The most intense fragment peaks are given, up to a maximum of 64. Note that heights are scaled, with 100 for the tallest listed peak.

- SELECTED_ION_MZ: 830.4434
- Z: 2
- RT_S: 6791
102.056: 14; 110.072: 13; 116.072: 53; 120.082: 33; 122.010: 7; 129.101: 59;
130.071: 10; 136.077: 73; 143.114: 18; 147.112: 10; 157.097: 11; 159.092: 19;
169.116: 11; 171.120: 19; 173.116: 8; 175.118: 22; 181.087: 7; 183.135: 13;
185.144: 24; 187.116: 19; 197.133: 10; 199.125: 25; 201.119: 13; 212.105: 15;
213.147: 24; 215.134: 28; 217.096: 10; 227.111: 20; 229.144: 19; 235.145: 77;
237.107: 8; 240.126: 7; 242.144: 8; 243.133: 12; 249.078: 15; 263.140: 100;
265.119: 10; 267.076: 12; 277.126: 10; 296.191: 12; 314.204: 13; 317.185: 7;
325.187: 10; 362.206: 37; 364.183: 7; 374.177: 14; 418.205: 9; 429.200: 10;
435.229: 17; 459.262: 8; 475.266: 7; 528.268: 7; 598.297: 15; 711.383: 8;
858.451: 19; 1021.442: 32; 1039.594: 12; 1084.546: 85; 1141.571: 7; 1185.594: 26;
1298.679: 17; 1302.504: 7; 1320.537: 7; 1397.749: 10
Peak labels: y1 175.118; y3 435.229; y4 598.297; y5 711.383; y6 858.451; y8 1084.546; y9 1185.594; y10 1298.679; y11 1397.749; b2 263.140; b3 362.206; y3-NH3 418.205; a2 235.145; immonium E 102.056; immonium F 120.082; immonium Y 136.077
Best hit: YVVLTPEFIYPYR - very high, 99%
Intensity explained: 44%
Stretches of unproven order: Y1-V2, P6-E7, P11-Y12

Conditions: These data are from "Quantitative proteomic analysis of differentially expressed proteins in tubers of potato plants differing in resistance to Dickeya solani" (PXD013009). Source species: Solanum tuberosum. The study compares tuber proteomes of potato cultivars and diploid Solanum hybrid clones that are highly resistant or susceptible to the soft-rot bacterium Dickeya solani. Tubers were wounded and inoculated with bacteria, mock-inoculated with water, or left intact, and sampled 8 hours later for label-free proteomics. Conditions of this sample: material: tuber tissue. Protease used: trypsin. MS used: Q Exactive.